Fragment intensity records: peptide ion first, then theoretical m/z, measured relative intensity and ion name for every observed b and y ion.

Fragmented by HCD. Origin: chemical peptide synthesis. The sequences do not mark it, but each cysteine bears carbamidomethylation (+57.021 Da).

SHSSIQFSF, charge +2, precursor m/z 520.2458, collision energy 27
166.09:95% y1+
225.10:15% b2+
253.12:82% y2+
256.63:1% b5++
312.13:6% b3+
320.66:22% b6++
394.19:14% b7++
399.16:7% b4+
400.19:12% y3+
437.71:16% b8++
512.25:29% b5+
528.25:2% y4+
640.30:100% b6+
728.36:6% y6+
787.37:66% b7+
874.41:31% b8+

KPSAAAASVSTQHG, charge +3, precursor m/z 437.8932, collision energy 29
213.10:48% y2+
226.15:3% b2+
263.65:3% b6++
265.12:5% y5++
314.66:2% y6++
341.16:6% y3+
342.69:5% b8++
384.22:4% b4+
435.74:4% b10++
442.20:21% y4+
455.26:17% b5+
526.30:45% b6+
529.24:100% y5+
550.29:7% b12++
597.34:40% b7+
628.30:17% y6+
684.37:52% b8+
715.34:17% y7+
783.44:5% b9+

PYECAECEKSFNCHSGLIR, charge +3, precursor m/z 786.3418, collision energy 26
175.12:16% y1+
261.12:48% b2+
390.17:34% b3+
458.31:6% y4+
478.74:6% y8++
545.34:14% y5+
550.20:14% b4+
595.79:18% y10++
621.23:5% b5+
659.84:6% y11++
682.40:16% y6+
701.28:5% b11++
750.28:5% b6+
758.30:5% b12++
804.37:23% y13++
842.43:6% y7+
868.90:37% y14++
904.41:40% y15++
906.84:5% b14++
984.43:79% y16++
1048.95:100% y17++
1091.95:4% b18++
1103.54:9% y9+
1130.48:37% y18++
1167.44:4% b9+
1190.57:12% y10+

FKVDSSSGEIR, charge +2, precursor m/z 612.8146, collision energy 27
175.12:4% y1+
276.17:49% b2+
288.20:7% y2+
368.19:1% y7++
375.24:20% b3+
474.27:3% y4+
475.23:1% y9++
490.27:10% b4+
539.28:29% y10++
561.30:6% y5+
577.30:3% b5+
648.33:13% y6+
664.33:1% b6+
735.36:24% y7+
751.36:1% b7+
850.39:53% y8+
937.43:4% b9+
949.46:100% y9+
1050.51:1% b10+

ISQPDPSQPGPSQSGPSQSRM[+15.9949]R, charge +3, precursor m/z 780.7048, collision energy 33
175.12:2% y1+
201.12:8% b2+
329.18:17% b3+
511.25:2% y9++
541.26:2% b5+
667.32:1% y12++
695.83:4% y13++
744.35:69% y14++
808.38:5% y15++
851.90:9% y16++
853.41:2% b8+
900.43:100% y17++
957.94:7% y18++
1006.47:33% y19++
1007.48:12% b10+
1406.65:1% b14+

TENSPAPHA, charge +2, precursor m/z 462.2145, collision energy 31
227.11:17% y2+
231.10:51% b2+
324.17:100% y3+
395.20:19% y4+
492.26:55% y5+
579.29:14% y6+
693.33:51% y7+

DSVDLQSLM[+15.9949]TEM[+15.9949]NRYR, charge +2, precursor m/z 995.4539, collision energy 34
175.12:66% y1+
203.07:28% b2+
302.13:36% b3+
338.18:26% y2+
417.16:100% b4+
530.25:27% b5+
658.30:16% b6+
745.34:21% b7+
787.38:36% y12++